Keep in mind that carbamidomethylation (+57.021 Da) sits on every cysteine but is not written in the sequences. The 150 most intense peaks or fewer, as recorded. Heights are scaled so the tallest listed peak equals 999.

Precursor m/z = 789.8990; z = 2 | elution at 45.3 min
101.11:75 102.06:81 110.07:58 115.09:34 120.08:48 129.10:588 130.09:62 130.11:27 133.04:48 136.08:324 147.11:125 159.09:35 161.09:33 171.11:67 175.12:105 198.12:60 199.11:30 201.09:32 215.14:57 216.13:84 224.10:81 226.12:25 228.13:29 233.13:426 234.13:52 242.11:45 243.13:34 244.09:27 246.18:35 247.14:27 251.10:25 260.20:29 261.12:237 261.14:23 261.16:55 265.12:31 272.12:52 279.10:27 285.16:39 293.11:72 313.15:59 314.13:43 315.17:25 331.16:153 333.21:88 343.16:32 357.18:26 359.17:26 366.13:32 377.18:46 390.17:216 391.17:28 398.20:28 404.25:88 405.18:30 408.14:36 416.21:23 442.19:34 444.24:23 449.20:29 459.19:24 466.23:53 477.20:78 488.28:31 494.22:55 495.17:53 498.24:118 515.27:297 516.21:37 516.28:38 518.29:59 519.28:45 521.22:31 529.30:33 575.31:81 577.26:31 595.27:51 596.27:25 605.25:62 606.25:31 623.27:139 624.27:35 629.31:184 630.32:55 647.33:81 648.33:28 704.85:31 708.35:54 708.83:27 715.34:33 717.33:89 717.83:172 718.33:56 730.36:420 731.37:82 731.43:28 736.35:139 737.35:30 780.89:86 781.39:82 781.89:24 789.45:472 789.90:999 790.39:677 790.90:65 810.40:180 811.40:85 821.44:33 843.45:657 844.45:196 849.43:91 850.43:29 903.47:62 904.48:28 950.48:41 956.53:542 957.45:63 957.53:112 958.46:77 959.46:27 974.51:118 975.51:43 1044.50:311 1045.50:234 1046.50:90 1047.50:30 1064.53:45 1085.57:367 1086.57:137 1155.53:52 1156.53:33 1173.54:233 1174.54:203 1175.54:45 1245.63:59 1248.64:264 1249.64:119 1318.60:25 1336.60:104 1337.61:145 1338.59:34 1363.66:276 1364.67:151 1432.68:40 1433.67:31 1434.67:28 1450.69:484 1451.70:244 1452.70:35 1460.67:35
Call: RSSYEILTNPGWR
Match confidence: 0.90
Competing matches: none
Calculated monoisotopic mass: 1577.7950 Da
Precursor mass error: -7.3 ppm
Cleavages seen: 8 of 12
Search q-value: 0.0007
Precursor neutral mass: 1577.783 Da
Specificity: one end was not made by the enzyme
Ions assigned: 789.90 is prec^2, 790.39 is prec^2+i, 843.45 is y7, 956.53 is y8, 730.36 is y6, 1085.57 is y9, 136.08 is immonium Y, 515.27 is y4, 1248.64 is y10, 844.45 is y7+i, 629.31 is y5, 1086.57 is y9+i, 1249.64 is y10+i, 498.24 is y4-17, 957.53 is y8+i, 175.12 is y1, 780.89 is prec-18^2, 731.37 is y6+i, 781.39 is prec-18^2+i, 102.06 is immonium E, 790.90 is prec^2+2i, 313.15 is TNP internal, 630.32 is y5+i, 519.28 is YEIL internal, 1064.53 is b9, 516.28 is y4+i, 159.09 is immonium W, 606.25 is b5-17, 781.89 is prec-18^2+2i

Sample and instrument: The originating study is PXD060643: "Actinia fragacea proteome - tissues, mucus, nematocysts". Sampled organism(s): Actinia fragacea. Conditions of this sample: extract: SDT buffer protein extract, trypsin digest. The protein sample was treated with trypsin for digestion. The data come from Q Exactive HF.